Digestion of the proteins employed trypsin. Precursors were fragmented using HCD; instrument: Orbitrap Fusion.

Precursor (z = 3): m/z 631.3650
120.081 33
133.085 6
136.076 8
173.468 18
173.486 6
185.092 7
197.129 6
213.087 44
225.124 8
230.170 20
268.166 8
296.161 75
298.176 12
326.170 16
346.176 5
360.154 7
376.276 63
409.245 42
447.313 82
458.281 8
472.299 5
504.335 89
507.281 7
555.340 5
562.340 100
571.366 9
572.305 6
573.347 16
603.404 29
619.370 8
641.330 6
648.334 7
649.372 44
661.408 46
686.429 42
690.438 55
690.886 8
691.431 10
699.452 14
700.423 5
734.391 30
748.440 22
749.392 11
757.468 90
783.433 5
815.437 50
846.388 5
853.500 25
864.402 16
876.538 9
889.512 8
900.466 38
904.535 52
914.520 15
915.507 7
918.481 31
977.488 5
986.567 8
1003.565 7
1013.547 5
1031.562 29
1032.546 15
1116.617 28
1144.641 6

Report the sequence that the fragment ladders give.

With m/z 631.3650 and charge 3+, the precursor has a neutral mass of 1891.073 Da.

y ladder as read from the C-terminus, with water plus a proton (19.018) as the base:
y1 376.276: +357.258 = K(+229.16)
y2 447.313: +71.037 = A
y3 562.340: +115.027 = D
y4 649.372: +87.032 = S
y5 748.440: +99.068 = V
From the last y ion up to MH+: 1143.64 = unidentified residues

Reading from the N-terminal end, the b series starts at a proton (1.007):
b 619.370: +618.363 = unidentified residues
b 734.391: +115.021 = D
b 918.481: +184.090 = a gap that could be P + S
b 1031.562: +113.081 = L/I
b 1144.641: +113.079 = L/I

Putting the steps together: (618.363 Da)D(184.090 Da)LLVSDAK[TMT6plex]. This is not a full sequence. Mass does not tell L from I, so L stands for either.

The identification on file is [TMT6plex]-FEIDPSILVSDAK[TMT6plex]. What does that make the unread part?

618.363 Da is [TMT6plex]-FEI, whose residues add up to 618.358.
184.090 Da is PS, whose residues add up to 184.085.
Calculated mass 1891.071 Da; observed 1891.073 Da.

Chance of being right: 99%
Peak annotations: y1 (376.276), y2 (447.313), y3 (562.340), y4 (649.372), y5 (748.440), b3 (619.370), b4 (734.391), b6 (918.481), b7 (1031.562), b8 (1144.641), b6-H2O (900.466), b7-H2O (1013.547), a7 (1003.565), internal-PSI (298.176), internal-IDP (326.170), F immonium (120.081), tag ion (230.170)